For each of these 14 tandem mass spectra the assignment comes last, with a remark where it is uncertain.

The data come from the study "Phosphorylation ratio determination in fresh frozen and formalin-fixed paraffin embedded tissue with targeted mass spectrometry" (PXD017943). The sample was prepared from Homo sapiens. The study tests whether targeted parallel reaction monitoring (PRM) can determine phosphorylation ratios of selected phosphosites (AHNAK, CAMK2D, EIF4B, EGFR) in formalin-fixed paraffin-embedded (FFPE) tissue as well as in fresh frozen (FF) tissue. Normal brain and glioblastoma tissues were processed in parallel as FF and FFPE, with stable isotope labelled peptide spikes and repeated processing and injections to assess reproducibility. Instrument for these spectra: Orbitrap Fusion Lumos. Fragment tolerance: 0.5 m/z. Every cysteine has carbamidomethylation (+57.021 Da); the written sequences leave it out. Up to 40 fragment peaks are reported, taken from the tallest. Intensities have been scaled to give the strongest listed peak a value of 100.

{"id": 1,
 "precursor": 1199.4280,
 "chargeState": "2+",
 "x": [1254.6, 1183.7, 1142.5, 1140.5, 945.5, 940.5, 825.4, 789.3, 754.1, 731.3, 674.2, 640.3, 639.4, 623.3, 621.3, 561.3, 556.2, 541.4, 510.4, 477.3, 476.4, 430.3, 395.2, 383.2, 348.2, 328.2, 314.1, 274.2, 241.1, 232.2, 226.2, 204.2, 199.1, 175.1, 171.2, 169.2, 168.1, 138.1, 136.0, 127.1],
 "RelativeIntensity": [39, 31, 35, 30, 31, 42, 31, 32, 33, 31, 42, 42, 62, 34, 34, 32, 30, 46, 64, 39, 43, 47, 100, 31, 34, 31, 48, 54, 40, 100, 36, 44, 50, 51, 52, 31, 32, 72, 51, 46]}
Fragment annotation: {"immonium Y": 136.0, "a2": 171.2, "y1": 175.1, "b2": 199.1, "y2": 232.2, "b3": 314.1, "y3": 395.2, "y4": 510.4, "y5": 639.4, "y7": 825.4, "y8": 940.5}
Peptide candidates:
#1 VVDYS[+79.9663]QFQES[+79.9663]DDADEDYGR	strong, 95%
Formula: C94H134N24O46P2

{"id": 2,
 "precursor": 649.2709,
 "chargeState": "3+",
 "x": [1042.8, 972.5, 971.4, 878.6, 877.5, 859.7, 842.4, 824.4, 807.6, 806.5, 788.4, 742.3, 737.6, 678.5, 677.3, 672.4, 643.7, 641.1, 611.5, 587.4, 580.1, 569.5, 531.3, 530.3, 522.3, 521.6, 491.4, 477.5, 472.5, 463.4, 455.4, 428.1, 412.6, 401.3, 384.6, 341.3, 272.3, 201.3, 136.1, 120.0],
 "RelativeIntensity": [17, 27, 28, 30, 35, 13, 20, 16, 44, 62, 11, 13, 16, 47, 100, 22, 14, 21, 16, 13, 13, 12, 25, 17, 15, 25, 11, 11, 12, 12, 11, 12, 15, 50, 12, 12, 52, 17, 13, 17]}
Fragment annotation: {"immonium F": 120.0, "immonium Y": 136.1, "y3^2": 201.3, "y2": 272.3, "y3": 401.3, "b5-H2O": 491.4, "y4": 530.3, "y14^3": 587.4, "p-H2O^3": 643.7, "b6": 672.4, "y5": 677.3, "y5 iso1": 678.5, "y6-H2O": 788.4, "y6": 806.5, "b8-H3PO4": 842.4, "y7": 877.5}
Peptide candidates:
#1 VSHQGYS[+79.9663]TEAEFEEPR	weak, 50%
#2 VS[+79.9663]HQGYSTEAEFEEPR	very weak, 25%
#3 VSHQGYST[+79.9663]EAEFEEPR	very weak, 20%
The site of the modification is ambiguous.

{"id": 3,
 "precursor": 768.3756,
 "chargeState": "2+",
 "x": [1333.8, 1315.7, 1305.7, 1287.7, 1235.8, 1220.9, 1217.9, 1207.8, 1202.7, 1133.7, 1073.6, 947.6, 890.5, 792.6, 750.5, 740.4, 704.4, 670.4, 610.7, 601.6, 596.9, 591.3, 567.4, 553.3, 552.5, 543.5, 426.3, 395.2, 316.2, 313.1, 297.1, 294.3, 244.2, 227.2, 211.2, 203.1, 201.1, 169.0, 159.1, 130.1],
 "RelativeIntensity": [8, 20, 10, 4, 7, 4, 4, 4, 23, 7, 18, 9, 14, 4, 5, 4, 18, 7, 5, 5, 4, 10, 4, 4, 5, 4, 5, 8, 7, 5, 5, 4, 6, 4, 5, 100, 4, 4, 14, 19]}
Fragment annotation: {"immonium W": 159.1, "y2": 203.1, "b2-NH3": 211.2, "b3-H3PO4": 297.1, "y3": 316.2, "b3": 395.2, "b9^2": 567.4, "b5": 591.3, "b6": 704.4, "b7-H3PO4": 792.6, "b7": 890.5, "b8": 947.6, "b9": 1133.7, "b10-H2O": 1202.7, "b11-H3PO4": 1235.8, "a11": 1305.7, "b11-H2O": 1315.7, "b11": 1333.8}
Peptide candidates:
#1 ARS[+79.9663]PVLWGWSLPS	very strong, 99%
Formula: C69H103N18O20P

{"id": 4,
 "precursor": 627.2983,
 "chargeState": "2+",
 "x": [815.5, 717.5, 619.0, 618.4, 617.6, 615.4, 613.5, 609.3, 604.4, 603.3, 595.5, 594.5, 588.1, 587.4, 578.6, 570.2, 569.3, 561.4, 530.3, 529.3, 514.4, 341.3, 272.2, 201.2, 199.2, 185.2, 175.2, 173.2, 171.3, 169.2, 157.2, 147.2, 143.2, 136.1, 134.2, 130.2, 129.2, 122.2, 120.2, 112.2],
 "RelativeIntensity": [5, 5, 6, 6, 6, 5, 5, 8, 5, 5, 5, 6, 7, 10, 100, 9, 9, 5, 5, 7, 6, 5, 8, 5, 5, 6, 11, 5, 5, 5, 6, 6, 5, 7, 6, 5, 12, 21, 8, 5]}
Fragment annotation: none made
Peptide candidates: no confident match

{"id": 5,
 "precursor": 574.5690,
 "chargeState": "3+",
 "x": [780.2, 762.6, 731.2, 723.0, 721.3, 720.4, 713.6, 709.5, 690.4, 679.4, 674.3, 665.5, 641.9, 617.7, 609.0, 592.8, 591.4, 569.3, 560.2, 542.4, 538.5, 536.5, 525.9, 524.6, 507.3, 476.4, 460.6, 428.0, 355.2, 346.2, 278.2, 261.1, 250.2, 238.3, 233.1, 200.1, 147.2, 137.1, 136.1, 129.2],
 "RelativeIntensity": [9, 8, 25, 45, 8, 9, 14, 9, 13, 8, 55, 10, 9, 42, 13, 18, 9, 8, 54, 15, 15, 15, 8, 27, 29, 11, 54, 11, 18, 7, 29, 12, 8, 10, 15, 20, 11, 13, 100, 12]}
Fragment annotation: none made
Peptide candidates: unidentified

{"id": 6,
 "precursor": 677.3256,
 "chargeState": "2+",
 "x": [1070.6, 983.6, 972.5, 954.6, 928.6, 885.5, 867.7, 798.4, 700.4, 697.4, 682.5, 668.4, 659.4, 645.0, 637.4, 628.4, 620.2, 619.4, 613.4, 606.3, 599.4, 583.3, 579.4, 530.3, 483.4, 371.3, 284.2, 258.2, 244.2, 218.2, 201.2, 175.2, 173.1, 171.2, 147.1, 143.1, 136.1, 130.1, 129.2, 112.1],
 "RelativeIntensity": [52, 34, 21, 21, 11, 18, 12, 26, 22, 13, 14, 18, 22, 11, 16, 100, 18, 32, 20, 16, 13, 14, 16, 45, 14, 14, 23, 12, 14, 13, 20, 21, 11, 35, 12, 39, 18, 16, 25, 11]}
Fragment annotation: {"y1-H2O": 129.2, "a2": 143.1, "y1": 147.1, "b2": 171.2, "y2-NH3": 201.2, "y2": 218.2, "b3": 284.2, "b4": 371.3, "y5": 530.3, "y11-H2O^2": 583.3, "y6-H3PO4": 599.4, "p-H3PO4^2": 628.4, "p-H2O^2": 668.4, "y6": 697.4, "y7-H3PO4": 700.4, "y7": 798.4, "y9-H3PO4": 885.5, "y10-H3PO4": 972.5, "y9": 983.6, "y10": 1070.6}
Peptide candidates:
#1 GLLSGQTS[+79.9663]PTNAK	very strong, 98%
Formula: C53H93N16O23P

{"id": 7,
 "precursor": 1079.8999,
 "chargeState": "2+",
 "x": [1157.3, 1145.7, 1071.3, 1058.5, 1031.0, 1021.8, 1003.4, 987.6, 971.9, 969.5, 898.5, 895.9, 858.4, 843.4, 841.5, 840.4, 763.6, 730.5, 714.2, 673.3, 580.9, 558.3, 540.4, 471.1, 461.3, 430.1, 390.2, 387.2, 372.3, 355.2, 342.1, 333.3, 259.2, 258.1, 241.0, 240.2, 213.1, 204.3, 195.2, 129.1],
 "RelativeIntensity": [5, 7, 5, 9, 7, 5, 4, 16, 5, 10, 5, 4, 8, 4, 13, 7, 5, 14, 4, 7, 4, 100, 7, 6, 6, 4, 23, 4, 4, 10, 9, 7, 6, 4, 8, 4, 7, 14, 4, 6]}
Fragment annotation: {"y1-H2O": 129.1, "y2": 204.3, "b2-H3PO4": 213.1, "y3": 333.3, "b3-H3PO4": 342.1, "y4-H2O": 372.3, "y4": 390.2, "y5": 461.3, "b4-H3PO4": 471.1, "y6-H2O": 540.4, "y6": 558.3, "y7": 673.3, "b6-H3PO4": 714.2, "y8": 730.5, "y9-H2O": 840.4, "y9-NH3": 841.5, "y9": 858.4, "y10-H2O": 969.5, "y10": 987.6, "b9-H3PO4": 1003.4, "y11": 1058.5, "y12": 1145.7}
Peptide candidates:
#1 ET[+79.9663]EEQDSDSAEQGDPAGEGK	moderate, 65%
#2 ETEEQDS[+79.9663]DSAEQGDPAGEGK	very weak, 30%
The site of the modification is ambiguous.

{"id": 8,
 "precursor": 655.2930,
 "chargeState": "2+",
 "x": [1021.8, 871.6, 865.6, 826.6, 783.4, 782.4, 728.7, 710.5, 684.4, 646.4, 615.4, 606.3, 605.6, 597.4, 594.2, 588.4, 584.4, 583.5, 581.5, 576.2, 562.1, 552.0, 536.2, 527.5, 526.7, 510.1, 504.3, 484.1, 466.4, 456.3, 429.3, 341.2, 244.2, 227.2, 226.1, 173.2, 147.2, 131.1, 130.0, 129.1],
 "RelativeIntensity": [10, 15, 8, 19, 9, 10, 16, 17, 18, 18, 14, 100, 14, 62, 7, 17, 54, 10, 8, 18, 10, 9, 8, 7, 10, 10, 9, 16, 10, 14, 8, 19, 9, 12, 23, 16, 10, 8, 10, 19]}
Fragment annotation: {"y1-H2O": 129.1, "y1": 147.2, "b2": 173.2, "a5": 456.3, "b5-H2O": 466.4, "b6": 581.5, "y5-H2O": 597.4, "p-H3PO4^2": 606.3, "y5": 615.4, "p-H2O^2": 646.4, "b8": 782.4, "y8-H3PO4": 865.6}
Peptide candidates:
#1 ATSSHPNSTS[+79.9663]LK	weak, 45%
#2 ATSSHPNST[+79.9663]SLK	weak, 40%
#3 ATSSHPNS[+79.9663]TSLK	very weak, 10%
The site of the modification is ambiguous.

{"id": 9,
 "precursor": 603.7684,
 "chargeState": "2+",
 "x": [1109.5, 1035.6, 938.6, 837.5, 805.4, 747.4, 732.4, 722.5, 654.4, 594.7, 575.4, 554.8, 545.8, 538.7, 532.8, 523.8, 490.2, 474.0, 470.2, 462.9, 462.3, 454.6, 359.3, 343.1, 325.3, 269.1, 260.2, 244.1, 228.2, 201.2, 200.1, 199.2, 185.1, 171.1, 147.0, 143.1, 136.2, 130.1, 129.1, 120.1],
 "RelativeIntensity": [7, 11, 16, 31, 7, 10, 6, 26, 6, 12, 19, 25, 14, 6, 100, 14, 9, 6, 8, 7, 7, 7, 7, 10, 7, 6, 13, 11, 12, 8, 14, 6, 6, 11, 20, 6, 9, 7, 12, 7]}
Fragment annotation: {"immonium F": 120.1, "y1-H2O": 129.1, "y1": 147.0, "b2-H3PO4": 171.1, "y2": 260.2, "b2": 269.1, "y3": 359.3, "y8^2 or y4-H2O": 470.2, "p-H3PO4^2": 554.8, "y5": 575.4, "p-H2O^2": 594.7, "y6": 722.5, "y7": 837.5, "y8": 938.6}
Peptide candidates:
#1 TS[+79.9663]TDFSEVIK	moderate, 70%
#2 T[+79.9663]STDFSEVIK	very weak, 25%
The site of the modification is ambiguous.

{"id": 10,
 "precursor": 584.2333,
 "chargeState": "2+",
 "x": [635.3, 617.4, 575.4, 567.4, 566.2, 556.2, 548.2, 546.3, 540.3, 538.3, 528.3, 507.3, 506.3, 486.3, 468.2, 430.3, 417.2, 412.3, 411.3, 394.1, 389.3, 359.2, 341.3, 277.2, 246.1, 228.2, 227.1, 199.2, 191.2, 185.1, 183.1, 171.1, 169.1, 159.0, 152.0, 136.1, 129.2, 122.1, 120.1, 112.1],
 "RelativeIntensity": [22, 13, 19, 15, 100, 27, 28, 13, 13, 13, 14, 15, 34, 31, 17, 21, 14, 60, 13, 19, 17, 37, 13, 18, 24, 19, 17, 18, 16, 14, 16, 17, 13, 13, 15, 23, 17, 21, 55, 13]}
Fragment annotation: {"immonium F": 120.1, "b2-H2O": 199.2, "y3-H3PO4": 246.1, "y4-H3PO4": 359.2, "b4-H2O": 417.2, "y5-H3PO4": 506.3, "y5-H3PO4 iso1": 507.3, "b5-H2O": 546.3, "p-H2O^2": 575.4, "y6-H3PO4": 635.3}
Peptide candidates:
#1 ESAFEFLS[+79.9663]SA	weak, 50%
#2 ESAFEFLSS[+79.9663]A	very weak, 35%
The site of the modification is ambiguous.

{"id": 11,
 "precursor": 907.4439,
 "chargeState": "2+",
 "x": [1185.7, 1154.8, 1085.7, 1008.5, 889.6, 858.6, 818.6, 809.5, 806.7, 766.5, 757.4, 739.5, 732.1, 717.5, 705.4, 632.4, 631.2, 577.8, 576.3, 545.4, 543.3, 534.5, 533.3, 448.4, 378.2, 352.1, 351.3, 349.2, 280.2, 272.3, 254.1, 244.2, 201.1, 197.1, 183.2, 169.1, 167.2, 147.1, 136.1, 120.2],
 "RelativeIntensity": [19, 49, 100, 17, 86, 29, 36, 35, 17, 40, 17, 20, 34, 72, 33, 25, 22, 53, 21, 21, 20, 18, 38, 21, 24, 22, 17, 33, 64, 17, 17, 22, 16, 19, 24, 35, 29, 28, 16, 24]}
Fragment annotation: {"y1": 147.1, "b2-H2O": 167.2, "b3-H3PO4": 254.1, "b4-H3PO4": 351.3, "b3": 352.1, "y4": 448.4, "y10^2": 543.3, "y5": 576.3, "y6": 705.4, "y13^2": 732.1, "y14-H3PO4^2": 766.5, "y7": 818.6, "p-H3PO4^2": 858.6, "y8": 889.6, "y10": 1085.7, "y11-H3PO4": 1154.8}
Peptide candidates:
#1 ALS[+79.9663]PLS[+79.9663]PVAIEQTSLK	very strong, 99%
Formula: C74H130N18O30P2

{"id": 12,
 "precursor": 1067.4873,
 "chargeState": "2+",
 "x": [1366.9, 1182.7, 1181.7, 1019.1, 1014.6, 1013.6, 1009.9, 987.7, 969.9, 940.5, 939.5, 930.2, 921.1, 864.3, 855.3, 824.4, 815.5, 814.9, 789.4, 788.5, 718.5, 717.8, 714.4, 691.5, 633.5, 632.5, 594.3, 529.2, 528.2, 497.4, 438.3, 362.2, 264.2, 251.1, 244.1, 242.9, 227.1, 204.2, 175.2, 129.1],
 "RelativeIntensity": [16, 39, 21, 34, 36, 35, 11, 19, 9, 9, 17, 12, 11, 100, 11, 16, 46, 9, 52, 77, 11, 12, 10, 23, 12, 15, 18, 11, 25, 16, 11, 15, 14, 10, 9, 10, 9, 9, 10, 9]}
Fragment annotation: {"y1": 175.2, "a2": 251.1, "y4": 497.4, "y5": 594.3, "y6": 691.5, "y7": 788.5, "y16^2": 815.5, "b8-H3PO4 or y17-H2O^2": 855.3, "y17^2": 864.3, "y10": 1013.6, "y12": 1181.7}
Peptide candidates:
#1 DYEPPSPS[+79.9663]PAPGAPPPPPQR	weak, 55%
#2 DYEPPS[+79.9663]PSPAPGAPPPPPQR	weak, 40%
The site of the modification is ambiguous.

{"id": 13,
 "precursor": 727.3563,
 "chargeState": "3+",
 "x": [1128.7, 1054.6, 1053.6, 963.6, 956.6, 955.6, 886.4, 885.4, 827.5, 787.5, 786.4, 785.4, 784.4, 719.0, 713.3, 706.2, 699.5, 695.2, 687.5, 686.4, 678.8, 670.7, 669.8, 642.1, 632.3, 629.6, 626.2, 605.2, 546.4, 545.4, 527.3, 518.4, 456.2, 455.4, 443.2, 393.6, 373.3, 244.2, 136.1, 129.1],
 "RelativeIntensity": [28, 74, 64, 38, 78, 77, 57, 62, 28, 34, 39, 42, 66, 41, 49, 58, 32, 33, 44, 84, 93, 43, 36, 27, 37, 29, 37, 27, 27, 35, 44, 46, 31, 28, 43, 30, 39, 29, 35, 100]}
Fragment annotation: {"y3": 373.3, "b8^2": 393.6, "y7^2 or b9^2": 443.2, "b5-H2O or y9^2": 527.3, "b5": 545.4, "y6-H3PO4": 686.4, "y6-H3PO4 iso1": 687.5, "y6": 784.4, "y6 iso1": 785.4, "y7": 885.4, "y9-H3PO4 or y18-H3PO4^2": 955.6, "y8": 956.6, "y9": 1053.6}
Peptide candidates:
#1 TAKPFPGSVNQPATPFS[+79.9663]PTR	very strong, 98%
Formula: C95H147N26O31P

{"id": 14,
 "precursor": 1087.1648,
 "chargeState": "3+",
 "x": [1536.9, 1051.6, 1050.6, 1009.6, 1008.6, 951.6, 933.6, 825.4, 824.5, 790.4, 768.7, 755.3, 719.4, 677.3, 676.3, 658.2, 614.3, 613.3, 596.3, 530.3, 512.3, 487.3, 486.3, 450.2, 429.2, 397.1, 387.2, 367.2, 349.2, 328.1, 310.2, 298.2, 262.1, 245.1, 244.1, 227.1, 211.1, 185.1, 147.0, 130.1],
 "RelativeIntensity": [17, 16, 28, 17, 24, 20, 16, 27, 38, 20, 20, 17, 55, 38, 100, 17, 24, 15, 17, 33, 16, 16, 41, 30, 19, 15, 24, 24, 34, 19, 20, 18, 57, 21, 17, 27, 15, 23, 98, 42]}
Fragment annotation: none made
Peptide candidates: not identified